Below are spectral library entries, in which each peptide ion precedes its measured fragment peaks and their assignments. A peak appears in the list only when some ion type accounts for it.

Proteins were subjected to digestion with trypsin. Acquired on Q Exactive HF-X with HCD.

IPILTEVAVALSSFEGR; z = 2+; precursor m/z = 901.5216
1478.810|481 [y14]
1365.732|671 [y13]
1264.674|283 [y12]
1135.631|487 [y11]
1036.548|817 [y10]
965.526|490 [y9]
892.998|270 [p-NH3²⁺]
892.508|528 [p-H2O²⁺]
866.441|854 [y8]
837.520|221 [b8]
795.416|390 [y7]
682.325|308 [y6]
667.405|282 [b6]
653.398|263 [internal-PILTEV]
437.319|302 [b4]
324.233|999 [b3]
211.147|854 [b2]
183.152|493 [a2]
120.083|191 [imm. F]
Confidence: secure, 99%

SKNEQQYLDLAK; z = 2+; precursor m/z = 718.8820
1290.643|51 [b11]
1221.625|514 [y10]
1220.604|66 [b10 iso1]
1219.607|57 [b10]
1204.604|43 [y10-NH3]
1107.572|238 [y9]
1106.523|157 [b9]
991.492|49 [b8]
978.539|144 [y8]
961.513|86 [y8-NH3]
878.410|47 [b7]
850.478|135 [y7]
833.453|59 [y7-NH3]
722.417|197 [y6]
715.348|47 [b6]
710.370|198 [p-NH3²⁺]
709.875|87 [p-H2O²⁺]
675.362|90 [y11²⁺]
587.283|58 [b5]
559.355|110 [y5]
553.769|51 [b9²⁺]
459.221|138 [b4]
446.267|200 [y4]
441.214|41 [b4-H2O]
372.156|37 [internal-NEQ]
331.238|260 [y3]
330.180|133 [b3]
313.154|48 [b3-NH3]
244.096|52 [internal-NE]
218.153|276 [y2]
216.137|495 [b2]
216.102|211 [internal-NE-CO]
201.126|37 [y2-NH3]
200.142|45 [y2-H2O]
199.111|38 [b2-NH3]
198.126|97 [b2-H2O]
147.115|346 [y1]
136.078|82 [imm. Y]
130.088|127 [y1-NH3]
129.104|999 [y1-H2O]
Confidence: secure, 99%